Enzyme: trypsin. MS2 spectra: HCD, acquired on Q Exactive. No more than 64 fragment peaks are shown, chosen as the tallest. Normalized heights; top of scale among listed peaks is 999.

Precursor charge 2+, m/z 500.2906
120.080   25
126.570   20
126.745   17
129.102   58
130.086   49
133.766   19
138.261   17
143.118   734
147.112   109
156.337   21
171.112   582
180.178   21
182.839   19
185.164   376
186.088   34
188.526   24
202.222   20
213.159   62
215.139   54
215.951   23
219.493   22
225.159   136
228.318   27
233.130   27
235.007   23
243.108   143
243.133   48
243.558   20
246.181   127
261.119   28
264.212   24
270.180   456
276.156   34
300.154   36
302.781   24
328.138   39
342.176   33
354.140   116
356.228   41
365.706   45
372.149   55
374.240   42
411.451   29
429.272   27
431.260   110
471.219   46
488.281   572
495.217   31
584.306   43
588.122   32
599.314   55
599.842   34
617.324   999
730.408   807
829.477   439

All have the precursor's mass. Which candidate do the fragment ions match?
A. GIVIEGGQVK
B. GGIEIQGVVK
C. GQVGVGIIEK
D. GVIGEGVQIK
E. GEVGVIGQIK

Which one? A, GIVIEGGQVK. b and y ions matched in the spectrum: 11 for A, 2 for B, 4 for C, 4 for D and 1 for E.

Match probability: 90%
Fragment annotation:
147.112 → y1
246.181 → y2
374.240 → y3
431.260 → y4
488.281 → y5
617.324 → y6
730.408 → y7
365.706 → y7^2+
829.477 → y8
171.112 → b2
270.180 → b3
129.102 → y1-18
130.086 → y1-17
356.228 → y3-18
599.314 → y6-18
143.118 → a2
185.164 → internal-IV-28
186.088 → internal-GQ
213.159 → internal-IV
215.139 → internal-IE-28
243.108 → internal-GGQ
243.133 → internal-IE
300.154 → internal-IEG
342.176 → internal-GGQV
372.149 → internal-EGGQ